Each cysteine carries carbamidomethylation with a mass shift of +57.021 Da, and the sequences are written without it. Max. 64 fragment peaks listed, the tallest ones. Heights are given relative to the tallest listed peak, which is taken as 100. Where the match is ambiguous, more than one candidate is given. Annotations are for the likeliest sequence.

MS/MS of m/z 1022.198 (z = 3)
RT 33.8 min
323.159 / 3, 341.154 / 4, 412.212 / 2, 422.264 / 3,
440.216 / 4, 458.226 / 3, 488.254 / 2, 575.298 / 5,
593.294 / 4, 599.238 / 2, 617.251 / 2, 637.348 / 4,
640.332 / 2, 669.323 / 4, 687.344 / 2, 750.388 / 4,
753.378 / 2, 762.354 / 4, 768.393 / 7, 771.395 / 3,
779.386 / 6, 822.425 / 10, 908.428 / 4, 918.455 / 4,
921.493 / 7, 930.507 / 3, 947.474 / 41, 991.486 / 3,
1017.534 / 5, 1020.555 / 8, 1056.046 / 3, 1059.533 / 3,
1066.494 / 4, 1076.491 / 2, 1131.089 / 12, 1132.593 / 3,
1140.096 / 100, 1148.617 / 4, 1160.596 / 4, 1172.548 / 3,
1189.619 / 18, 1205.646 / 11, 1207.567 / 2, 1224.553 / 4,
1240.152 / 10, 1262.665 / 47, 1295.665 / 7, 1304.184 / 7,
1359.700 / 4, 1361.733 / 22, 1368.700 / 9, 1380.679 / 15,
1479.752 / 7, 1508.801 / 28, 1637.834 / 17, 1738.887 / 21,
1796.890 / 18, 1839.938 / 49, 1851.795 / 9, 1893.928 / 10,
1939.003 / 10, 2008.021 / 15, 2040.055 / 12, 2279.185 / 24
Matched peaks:
m/z 637.348: y5
m/z 822.425: y7
m/z 921.493: y8
m/z 1020.555: y9
m/z 1148.617: y10
m/z 1205.646: y11
m/z 1262.665: y12
m/z 1361.733: y13
m/z 1508.801: y14
m/z 1637.834: y15
m/z 1738.887: y16
m/z 1839.938: y17
m/z 1939.003: y18
m/z 2040.055: y19
m/z 1056.046: y20²⁺
m/z 2279.185: y22
m/z 1140.096: y22²⁺
m/z 1189.619: y23²⁺
m/z 1240.152: y24²⁺
m/z 1304.184: y25²⁺
m/z 1368.700: y26²⁺
m/z 458.226: b5
m/z 1131.089: y22-H2O²⁺
m/z 1295.665: y25-NH3²⁺
m/z 1359.700: y26-H2O²⁺
m/z 440.216: b5-H2O
m/z 669.323: b7-H2O
m/z 768.393: b8-H2O
Ranking:
- GATVEQTVPAATVTTEFVGGQVVGQHVEPR	99%
Modifications: none; Chemical formula: C133H214N38O45; Calculated mass: 3063.5625 Da; Share of listed intensity explained: 69%; Precursor neutral mass: 3063.572 Da; Order taken from the database: G1-V4, P9-A10, G24-Q25, H26-R30

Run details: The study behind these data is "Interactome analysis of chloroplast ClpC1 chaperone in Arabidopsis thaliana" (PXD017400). Organism of origin: Arabidopsis thaliana. Recorded for this sample: material: rosette leaf, StrepTactin affinity eluate. Proteins were cut into peptides with trypsin. For these measurements the instrument was Q Exactive.